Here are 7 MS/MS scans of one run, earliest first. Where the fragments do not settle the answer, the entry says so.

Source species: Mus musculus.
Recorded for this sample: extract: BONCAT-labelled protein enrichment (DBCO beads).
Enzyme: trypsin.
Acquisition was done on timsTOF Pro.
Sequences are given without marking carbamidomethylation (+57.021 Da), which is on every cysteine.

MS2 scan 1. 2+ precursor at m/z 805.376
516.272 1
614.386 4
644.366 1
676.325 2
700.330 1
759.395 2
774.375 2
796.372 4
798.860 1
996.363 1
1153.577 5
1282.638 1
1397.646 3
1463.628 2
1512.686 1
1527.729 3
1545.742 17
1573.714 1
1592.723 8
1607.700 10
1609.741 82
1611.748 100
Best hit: EEM(+15.99)AKEM(+15.99)DPEKLK 0.90
Calculated mass: 1608.7375 Da
From protein: Auxilin (Dnajc6, Q80TZ3)
Protein positions: 834-846
Explained peaks:
516.272 1 none
614.386 4 y5+
644.366 1 none
676.325 2 y11++
700.330 1 none
759.395 2 none
774.375 2 none
796.372 4 precursor-H2O++
798.860 1 none
996.363 1 b8+
1153.577 5 none
1282.638 1 none
1397.646 3 none
1463.628 2 b12+
1512.686 1 none
1527.729 3 none
1545.742 17 none
1573.714 1 none
1592.723 8 none
1607.700 10 none
1609.741 82 precursor+
1611.748 100 none

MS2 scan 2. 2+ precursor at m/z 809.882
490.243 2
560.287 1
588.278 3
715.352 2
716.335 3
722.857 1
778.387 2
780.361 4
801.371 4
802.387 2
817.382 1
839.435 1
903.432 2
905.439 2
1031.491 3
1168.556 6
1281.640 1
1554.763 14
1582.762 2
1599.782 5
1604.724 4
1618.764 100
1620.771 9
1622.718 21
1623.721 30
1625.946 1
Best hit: SSYLHQTSPQPAM(+15.99)R 0.90
Calculated mass: 1617.7569 Da
From protein: Serine/threonine-protein kinase PAK 5 (Pak5, Q8C015)
Protein positions: 270-283
Explained peaks:
490.243 2 y4+
560.287 1 none
588.278 3 b5+
715.352 2 y6+
716.335 3 b6+
722.857 1 y12++
778.387 2 none
780.361 4 none
801.371 4 precursor-NH3++
802.387 2 y7+
817.382 1 b7+
839.435 1 y8-CH4SO+
903.432 2 y8+
905.439 2 none
1031.491 3 y9+
1168.556 6 y10+
1281.640 1 y11+
1554.763 14 none
1582.762 2 none
1599.782 5 none
1604.724 4 none
1618.764 100 precursor+
1620.771 9 none
1622.718 21 none
1623.721 30 none
1625.946 1 none

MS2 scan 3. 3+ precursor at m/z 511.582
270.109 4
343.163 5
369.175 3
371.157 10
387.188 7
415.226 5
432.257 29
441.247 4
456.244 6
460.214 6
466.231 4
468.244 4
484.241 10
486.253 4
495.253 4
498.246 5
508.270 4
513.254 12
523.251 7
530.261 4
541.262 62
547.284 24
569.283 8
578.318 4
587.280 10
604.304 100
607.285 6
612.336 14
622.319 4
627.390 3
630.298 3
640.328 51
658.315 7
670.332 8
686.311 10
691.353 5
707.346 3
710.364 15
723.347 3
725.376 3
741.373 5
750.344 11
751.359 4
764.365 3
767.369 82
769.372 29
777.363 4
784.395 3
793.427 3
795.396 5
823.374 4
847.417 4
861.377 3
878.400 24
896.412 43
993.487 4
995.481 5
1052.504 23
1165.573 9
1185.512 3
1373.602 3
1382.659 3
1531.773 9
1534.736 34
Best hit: RSSEPEHYCLVR 0.90
Calculated mass: 1531.7202 Da
From protein: Inositol-trisphosphate 3-kinase A (Itpka, Q8R071)
Protein positions: 208-219
Explained peaks:
270.109 4 none
343.163 5 none
369.175 3 none
371.157 10 none
387.188 7 none
415.226 5 none
432.257 29 none
441.247 4 none
456.244 6 none
460.214 6 b4+
466.231 4 none
468.244 4 none
484.241 10 none
486.253 4 none
495.253 4 none
498.246 5 none
508.270 4 none
513.254 12 none
523.251 7 none
530.261 4 none
541.262 62 none
547.284 24 none
569.283 8 none
578.318 4 none
587.280 10 none
604.304 100 none
607.285 6 none
612.336 14 none
622.319 4 none
627.390 3 none
630.298 3 none
640.328 51 none
658.315 7 a6+
670.332 8 none
686.311 10 b6+
691.353 5 none
707.346 3 none
710.364 15 y5+
723.347 3 none
725.376 3 none
741.373 5 none
750.344 11 none
751.359 4 none
764.365 3 none
767.369 82 none
769.372 29 none
777.363 4 none
784.395 3 none
793.427 3 none
795.396 5 none
823.374 4 b7+
847.417 4 y6+
861.377 3 none
878.400 24 none
896.412 43 none
993.487 4 none
995.481 5 none
1052.504 23 none
1165.573 9 none
1185.512 3 none
1373.602 3 none
1382.659 3 none
1531.773 9 none
1534.736 34 none

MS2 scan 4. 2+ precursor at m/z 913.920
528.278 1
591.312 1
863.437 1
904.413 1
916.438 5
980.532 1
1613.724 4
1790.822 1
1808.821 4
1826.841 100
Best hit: VNVNTEETFSDNKDSK 0.60; alternatively other 0.40
Explained peaks:
528.278 1 b5+
591.312 1 y5+
863.437 1 none
904.413 1 none
916.438 5 none
980.532 1 none
1613.724 4 y14+
1790.822 1 none
1808.821 4 none
1826.841 100 precursor+

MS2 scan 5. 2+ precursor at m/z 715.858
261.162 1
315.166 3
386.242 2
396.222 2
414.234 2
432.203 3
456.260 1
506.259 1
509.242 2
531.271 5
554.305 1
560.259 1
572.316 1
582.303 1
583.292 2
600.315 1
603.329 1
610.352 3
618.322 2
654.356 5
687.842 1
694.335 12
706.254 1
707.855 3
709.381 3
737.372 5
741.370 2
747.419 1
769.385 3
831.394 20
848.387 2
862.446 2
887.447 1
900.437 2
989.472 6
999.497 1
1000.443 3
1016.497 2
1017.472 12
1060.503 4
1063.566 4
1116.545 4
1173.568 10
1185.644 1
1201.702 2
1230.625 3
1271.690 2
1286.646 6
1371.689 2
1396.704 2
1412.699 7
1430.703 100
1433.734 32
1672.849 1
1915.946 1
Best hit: GSIGVWHYVCPR 0.99
Calculated mass: 1429.6925 Da
From protein: Sodium-dependent neutral amino acid transporter SLC6A17 (Slc6a17, Q8BJI1)
Protein positions: 127-138
Explained peaks:
261.162 1 none
315.166 3 b4+
386.242 2 a5+
396.222 2 b5-H2O+
414.234 2 b5+
432.203 3 y3+
456.260 1 int IGVW
506.259 1 none
509.242 2 y7++
531.271 5 y4+
554.305 1 none
560.259 1 none
572.316 1 a6+
582.303 1 b6-H2O+
583.292 2 none
600.315 1 b6+
603.329 1 none
610.352 3 none
618.322 2 none
654.356 5 none
687.842 1 none
694.335 12 y5+
706.254 1 none
707.855 3 none
709.381 3 a7+
737.372 5 b7+
741.370 2 none
747.419 1 none
769.385 3 none
831.394 20 y6+
848.387 2 none
862.446 2 none
887.447 1 none
900.437 2 b8+
989.472 6 none
999.497 1 b9+
1000.443 3 y7-NH3+
1016.497 2 none
1017.472 12 y7+
1060.503 4 none
1063.566 4 none
1116.545 4 y8+
1173.568 10 y9+
1185.644 1 none
1201.702 2 none
1230.625 3 none
1271.690 2 none
1286.646 6 y10+
1371.689 2 none
1396.704 2 none
1412.699 7 none
1430.703 100 precursor+
1433.734 32 none
1672.849 1 none
1915.946 1 none

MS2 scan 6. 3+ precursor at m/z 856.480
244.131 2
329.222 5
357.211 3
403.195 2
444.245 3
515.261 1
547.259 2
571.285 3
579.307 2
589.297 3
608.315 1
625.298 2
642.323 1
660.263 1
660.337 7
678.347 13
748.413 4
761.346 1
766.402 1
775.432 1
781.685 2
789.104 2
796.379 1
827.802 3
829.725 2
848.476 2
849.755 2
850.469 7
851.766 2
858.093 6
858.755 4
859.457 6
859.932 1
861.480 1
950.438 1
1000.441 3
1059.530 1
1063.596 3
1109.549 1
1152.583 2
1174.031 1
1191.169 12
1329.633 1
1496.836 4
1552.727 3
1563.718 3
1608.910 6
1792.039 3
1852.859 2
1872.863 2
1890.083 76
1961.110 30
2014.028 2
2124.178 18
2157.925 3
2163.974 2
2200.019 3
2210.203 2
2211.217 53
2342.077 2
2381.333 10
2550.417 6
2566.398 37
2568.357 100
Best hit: SVGLSYAPALLGRPSSDNPNVLVLK 0.90
Calculated mass: 2566.4119 Da
From protein: Solute carrier family 25 member 16 (Slc25a16, Q8C0K5)
Protein positions: 215-239
Explained peaks:
244.131 2 b3+
329.222 5 none
357.211 3 b4+
403.195 2 int YAPA
444.245 3 b5+
515.261 1 none
547.259 2 none
571.285 3 none
579.307 2 none
589.297 3 b6-H2O+
608.315 1 none
625.298 2 none
642.323 1 none
660.263 1 none
660.337 7 b7-H2O+
678.347 13 b7+
748.413 4 y14++
761.346 1 none
766.402 1 none
775.432 1 none
781.685 2 none
789.104 2 none
796.379 1 none
827.802 3 none
829.725 2 none
848.476 2 none
849.755 2 none
850.469 7 precursor-H2O+++
851.766 2 none
858.093 6 none
858.755 4 none
859.457 6 none
859.932 1 none
861.480 1 none
950.438 1 none
1000.441 3 none
1059.530 1 none
1063.596 3 none
1109.549 1 none
1152.583 2 none
1174.031 1 none
1191.169 12 y23++
1329.633 1 none
1496.836 4 none
1552.727 3 none
1563.718 3 none
1608.910 6 y15+
1792.039 3 none
1852.859 2 none
1872.863 2 none
1890.083 76 y18+
1961.110 30 y19+
2014.028 2 none
2124.178 18 y20+
2157.925 3 none
2163.974 2 none
2200.019 3 none
2210.203 2 none
2211.217 53 y21+
2342.077 2 none
2381.333 10 y23+
2550.417 6 none
2566.398 37 none
2568.357 100 none

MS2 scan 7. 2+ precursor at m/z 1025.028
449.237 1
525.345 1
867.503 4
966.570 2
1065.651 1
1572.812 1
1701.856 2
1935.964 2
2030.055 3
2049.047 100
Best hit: ISFEEFCAVVGGLDIHKK 0.90
Calculated mass: 2048.0401 Da
From protein: Calcineurin subunit B type 1 (Ppp3r1, Q63810)
Protein positions: 148-165
Explained peaks:
449.237 1 none
525.345 1 y4+
867.503 4 y8+
966.570 2 y9+
1065.651 1 y10+
1572.812 1 y14+
1701.856 2 y15+
1935.964 2 y17+
2030.055 3 none
2049.047 100 precursor+